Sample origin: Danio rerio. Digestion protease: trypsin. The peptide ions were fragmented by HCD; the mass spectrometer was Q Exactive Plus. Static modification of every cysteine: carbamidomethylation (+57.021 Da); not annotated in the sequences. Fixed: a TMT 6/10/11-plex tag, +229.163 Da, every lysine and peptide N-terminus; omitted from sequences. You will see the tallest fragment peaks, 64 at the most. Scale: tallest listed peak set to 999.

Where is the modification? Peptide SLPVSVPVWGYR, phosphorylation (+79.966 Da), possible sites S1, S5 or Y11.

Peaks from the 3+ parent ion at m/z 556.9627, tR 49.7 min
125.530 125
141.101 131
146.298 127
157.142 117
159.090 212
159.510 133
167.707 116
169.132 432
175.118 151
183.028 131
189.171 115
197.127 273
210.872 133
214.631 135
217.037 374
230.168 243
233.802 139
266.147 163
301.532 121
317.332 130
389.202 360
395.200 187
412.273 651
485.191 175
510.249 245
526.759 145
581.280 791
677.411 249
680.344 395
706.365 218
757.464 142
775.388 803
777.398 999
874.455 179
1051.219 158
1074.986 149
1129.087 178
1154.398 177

The modification sits at S1, so the peptide is S[Phospho]LPVSVPVWGYR. What is seen for b(2) at 510.249 and b(4) at 706.365 fits S1 and does not fit S5. Judged by y(4) at 581.280, y(5) at 680.344 and y(6) at 777.398, the fit is to S1 and not to Y11.

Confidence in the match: 99%
Marked peaks:
| m/z | ion |
|---|---|
| 175.118 | y(1) |
| 395.200 | y(3) |
| 581.280 | y(4) |
| 680.344 | y(5) |
| 777.398 | y(6) |
| 389.202 | y(6)++ |
| 510.249 | b(2) |
| 706.365 | b(4) |
| 412.273 | b(2)-H3PO4 |
| 775.388 | b(5)-H2O |
| 874.455 | b(6)-H2O |
| 169.132 | int(PV-CO) |
| 197.127 | int(PV) |
| 159.090 | W immonium |
| 230.168 | intact tag |